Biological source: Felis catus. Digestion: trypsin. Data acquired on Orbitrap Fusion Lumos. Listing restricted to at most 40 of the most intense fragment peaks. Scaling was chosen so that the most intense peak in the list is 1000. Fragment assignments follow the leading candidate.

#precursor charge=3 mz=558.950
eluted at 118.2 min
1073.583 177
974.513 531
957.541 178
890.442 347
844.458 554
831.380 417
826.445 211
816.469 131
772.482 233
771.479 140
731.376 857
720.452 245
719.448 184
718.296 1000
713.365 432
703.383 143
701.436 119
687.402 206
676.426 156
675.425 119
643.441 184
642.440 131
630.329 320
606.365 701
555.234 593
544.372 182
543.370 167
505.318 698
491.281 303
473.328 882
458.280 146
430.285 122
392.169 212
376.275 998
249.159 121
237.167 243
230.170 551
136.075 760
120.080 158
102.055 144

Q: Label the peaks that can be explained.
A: Imm-E at 102.055 | Imm-Y at 136.075 | whole tag at 230.170 | y3 at 392.169 | y4 at 555.234 | b4 at 630.329 | a5 at 703.383 | b5-H2O at 713.365 | y5 at 718.296 | b5 at 731.376 | a6 at 816.469 | b6-H2O at 826.445 | y6 at 831.380 | b6 at 844.458 | b7 at 957.541

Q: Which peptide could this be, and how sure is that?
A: [TMT6plex]-DVGETLLYYGC[Carbamidomethyl]R (99%)

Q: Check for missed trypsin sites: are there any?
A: Zero missed sites.

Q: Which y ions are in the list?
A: y3, y4, y5 and y6.

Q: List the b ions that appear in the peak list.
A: b4, b5, b6 and b7.